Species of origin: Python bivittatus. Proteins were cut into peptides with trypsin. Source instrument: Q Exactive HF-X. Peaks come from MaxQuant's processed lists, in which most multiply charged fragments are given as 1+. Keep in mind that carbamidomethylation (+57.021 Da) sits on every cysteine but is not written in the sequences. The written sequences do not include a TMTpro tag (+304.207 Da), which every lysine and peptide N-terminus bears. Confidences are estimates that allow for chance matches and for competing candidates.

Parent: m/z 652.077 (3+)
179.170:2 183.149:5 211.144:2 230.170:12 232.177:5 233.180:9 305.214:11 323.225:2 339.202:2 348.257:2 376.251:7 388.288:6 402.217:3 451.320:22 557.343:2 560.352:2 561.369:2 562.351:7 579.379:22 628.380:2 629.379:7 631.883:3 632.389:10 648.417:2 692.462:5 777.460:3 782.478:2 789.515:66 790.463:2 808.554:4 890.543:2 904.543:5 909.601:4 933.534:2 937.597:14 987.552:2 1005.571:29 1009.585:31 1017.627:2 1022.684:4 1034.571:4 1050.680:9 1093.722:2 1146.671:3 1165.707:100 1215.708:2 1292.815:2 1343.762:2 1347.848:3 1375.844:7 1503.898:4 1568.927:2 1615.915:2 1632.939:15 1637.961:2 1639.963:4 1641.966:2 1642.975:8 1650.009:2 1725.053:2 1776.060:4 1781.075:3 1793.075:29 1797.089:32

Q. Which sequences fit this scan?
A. AKELDPIQK (near certain)

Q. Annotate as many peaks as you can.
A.
451.320,y1 +K
579.379,y2 +Q
692.462,y3 +I
789.515,y4 +P
904.543,y5 +D
1017.627,y6 +L
1146.671,y7 +E
376.251,b1 +A
808.554,b2 +K
937.597,b3 +E
1050.680,b4 +L
1165.707,b5 +D
631.883,b6++ +P
1375.844,b7 +I
1503.898,b8 +Q
561.369,y2-H2O
562.351,y2-NH3
348.257,a1
909.601,a3
1022.684,a4
1347.848,a7
183.149,PI-CO internal
211.144,PI internal
339.202,PIQ internal
790.463,KELD internal
305.214,intact tag

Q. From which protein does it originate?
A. ATP synthase-coupling factor 6, mitochondrial (ATP5PF, A0A9F2QYF5), residues 35 to 43.

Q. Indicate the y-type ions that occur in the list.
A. y1, y2, y3, y4, y5, y6 and y7.

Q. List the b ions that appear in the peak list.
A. b1, b2, b3, b4, b5, b6, b7 and b8.